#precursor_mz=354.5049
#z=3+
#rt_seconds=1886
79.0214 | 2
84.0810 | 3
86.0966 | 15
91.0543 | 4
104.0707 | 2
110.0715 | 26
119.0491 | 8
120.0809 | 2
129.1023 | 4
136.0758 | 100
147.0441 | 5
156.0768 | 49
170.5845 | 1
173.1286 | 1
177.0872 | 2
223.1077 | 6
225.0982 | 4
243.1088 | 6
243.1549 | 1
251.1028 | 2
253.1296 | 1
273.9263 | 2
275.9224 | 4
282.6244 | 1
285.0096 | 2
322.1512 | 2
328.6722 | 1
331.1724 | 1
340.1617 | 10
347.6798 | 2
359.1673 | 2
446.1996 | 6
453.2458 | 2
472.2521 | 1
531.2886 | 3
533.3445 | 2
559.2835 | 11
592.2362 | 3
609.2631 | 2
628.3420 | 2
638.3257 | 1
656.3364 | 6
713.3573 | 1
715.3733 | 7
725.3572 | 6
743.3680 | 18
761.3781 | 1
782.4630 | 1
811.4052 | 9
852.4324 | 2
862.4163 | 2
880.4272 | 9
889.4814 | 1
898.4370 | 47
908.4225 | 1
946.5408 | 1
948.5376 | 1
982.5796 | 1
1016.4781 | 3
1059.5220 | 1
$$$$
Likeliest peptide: YSSRDLPSH (99%)
PTMs: none | Calculated mass: 1060.4938 Da | Mass error: -0.8 ppm | Bond coverage: 6 of 8 | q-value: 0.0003 | From protein: Spliceosome-associated protein CWC15 homolog (CWC15, Q9P013) | Position in protein: 30-38 | Taxon: Homo sapiens | Precursor neutral mass: 1060.493 Da
Labelled peaks:
- imm(L/I), 86.0966
- imm(H), 110.0715
- imm(Y), 136.0758
- y1, 156.0768
- y3++, 170.5845
- a2, 223.1077
- y2-H2O, 225.0982
- y2, 243.1088
- b2, 251.1028
- y3-H2O, 322.1512
- internal SSR, 331.1724
- y3, 340.1617
- internal SRD, 359.1673
- internal SSRD, 446.1996
- y4, 453.2458
- internal SRDL, 472.2521
- b5-NH3, 592.2362
- b5, 609.2631
- y7, 811.4052
- y8-H2O, 880.4272
- y8, 898.4370

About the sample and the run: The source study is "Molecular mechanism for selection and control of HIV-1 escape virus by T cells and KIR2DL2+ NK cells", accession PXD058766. The study covers Homo sapiens and Human immunodeficiency virus 1. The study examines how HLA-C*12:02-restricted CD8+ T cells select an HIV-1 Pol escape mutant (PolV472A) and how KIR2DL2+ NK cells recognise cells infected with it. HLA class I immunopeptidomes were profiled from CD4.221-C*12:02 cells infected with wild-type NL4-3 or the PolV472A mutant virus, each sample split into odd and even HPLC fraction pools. Sample details: strain: CD4.221-C*12:02; material: B lymphoblastoid cells; treatment: HIV-1 NL4-3 PolV472A infection; genotype: virus Pol V472A mutant; time: 3 days post infection; extract: HLA class I peptides (W6/32 immunoprecipitation); fraction: even fraction pool. The peptides were measured without protease digestion. MS used: Q Exactive HF.